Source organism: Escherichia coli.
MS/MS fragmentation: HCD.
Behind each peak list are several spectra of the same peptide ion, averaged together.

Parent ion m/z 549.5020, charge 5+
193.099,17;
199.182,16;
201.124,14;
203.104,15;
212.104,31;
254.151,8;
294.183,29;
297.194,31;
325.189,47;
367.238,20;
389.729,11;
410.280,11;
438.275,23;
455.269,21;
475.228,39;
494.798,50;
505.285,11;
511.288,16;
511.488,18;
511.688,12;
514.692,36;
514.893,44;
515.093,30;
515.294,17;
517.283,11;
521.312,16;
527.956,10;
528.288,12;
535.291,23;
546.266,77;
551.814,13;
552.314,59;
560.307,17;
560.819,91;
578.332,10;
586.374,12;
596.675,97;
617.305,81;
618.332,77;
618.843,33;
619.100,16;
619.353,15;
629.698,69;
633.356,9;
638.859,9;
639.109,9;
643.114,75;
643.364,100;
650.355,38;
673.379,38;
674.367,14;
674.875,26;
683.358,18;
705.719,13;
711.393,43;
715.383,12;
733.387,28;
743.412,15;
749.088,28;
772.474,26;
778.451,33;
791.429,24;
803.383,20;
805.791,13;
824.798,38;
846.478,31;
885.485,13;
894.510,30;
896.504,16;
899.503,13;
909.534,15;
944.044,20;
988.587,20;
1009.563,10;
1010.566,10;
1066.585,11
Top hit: SSPGGLLNMVSKRPTTEPLKEVQFK [0.99]
Modified residues: none; Chemical formula: C121H203N33O37S; Share of listed intensity explained: 45%; Cleavages seen: 14 of 24; Stretches of unproven order: G5-L6, S11-E17, V22-Q23, F24-K25
Fragment annotation: 212.10 [PGG internal] | 294.18 [y2] | 325.19 [PGGL internal] | 389.73 [y6^2+] | 438.28 [PGGLL internal] | 494.80 [y8^2+] | 514.69 [y23^5+] | 514.89 [y23^5+ isotope] | 515.09 [y23^5+ 2nd isotope] | 515.29 [y23^5+ 3rd isotope] | 521.31 [y4] | 552.31 [PGGLLN internal] | 596.68 [y15^3+] | 618.33 [b18^3+] | 629.70 [y16^3+] | 650.36 [y5] | 673.38 [y17^3+] | 711.39 [y18^3+] | 749.09 [y19^3+] | 778.45 [y6] | 805.79 [y21^3+] | 824.80 [y22^3+] | 894.51 [y15^2+] | 944.04 [y16^2+] | 988.59 [y8] | 1009.56 [y17^2+] | 1066.59 [y18^2+]